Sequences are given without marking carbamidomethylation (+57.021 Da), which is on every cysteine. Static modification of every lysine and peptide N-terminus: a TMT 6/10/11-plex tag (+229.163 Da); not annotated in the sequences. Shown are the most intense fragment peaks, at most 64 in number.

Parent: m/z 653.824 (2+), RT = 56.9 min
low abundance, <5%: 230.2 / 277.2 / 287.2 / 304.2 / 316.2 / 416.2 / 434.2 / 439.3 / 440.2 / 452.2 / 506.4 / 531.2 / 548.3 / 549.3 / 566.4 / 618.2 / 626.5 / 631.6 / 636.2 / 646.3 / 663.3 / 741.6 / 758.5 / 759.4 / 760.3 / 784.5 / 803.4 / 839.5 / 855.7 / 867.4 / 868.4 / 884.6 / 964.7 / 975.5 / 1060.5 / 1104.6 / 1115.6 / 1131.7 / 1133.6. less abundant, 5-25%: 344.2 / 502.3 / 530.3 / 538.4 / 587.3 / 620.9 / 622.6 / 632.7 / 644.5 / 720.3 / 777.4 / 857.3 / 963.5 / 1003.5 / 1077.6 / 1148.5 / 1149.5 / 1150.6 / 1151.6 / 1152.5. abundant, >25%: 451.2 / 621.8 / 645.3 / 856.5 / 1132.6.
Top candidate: NWGGPDFER 0.99
PTMs: only the fixed ones; Molecular formula: C56[13C]4H84N15[15N]O17; Theoretical neutral mass: 1305.6305 Da; Backbone bonds with an ion: 7 of 8; Source protein: Coiled-coil domain-containing protein 9 (CCDC9, Q9Y3X0); Position in protein: 222-230; Order taken from the database: P5-D6
Matched peaks: 304.2: y2, 316.2: a1, 344.2: b1, 434.2: y3-NH3, 451.2: y3, 452.2: y3 isotope, 502.3: a2, 530.3: b2, 531.2: b2 isotope, 549.3: y4-NH3, 587.3: b3, 644.5: b4, 663.3: y5, 720.3: y6, 759.4: y7-H2O, 777.4: y7, 839.5: b6-NH3, 856.5: b6, 857.3: b6 isotope, 963.5: y8, 964.7: y8 isotope, 1003.5: b7, 1104.6: a8, 1132.6: b8, 1133.6: b8 isotope

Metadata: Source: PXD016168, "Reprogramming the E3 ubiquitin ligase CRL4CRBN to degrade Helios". The sample was sourced from Homo sapiens. Experimental condition: run type: fraction series; strain: Jurkat; material: cells; health: T-cell acute lymphoblastic leukemia cell line; time: 4 hours; tmt channels: vehicle (DMSO) x3, ALV1 1 µM, ALV2 1 µM; fraction: 9. enzyme=trypsin. The mass spectrometer used was Orbitrap Fusion Lumos, with CID as the fragmentation method. MS2 resolution: low (0.5 m/z tolerance).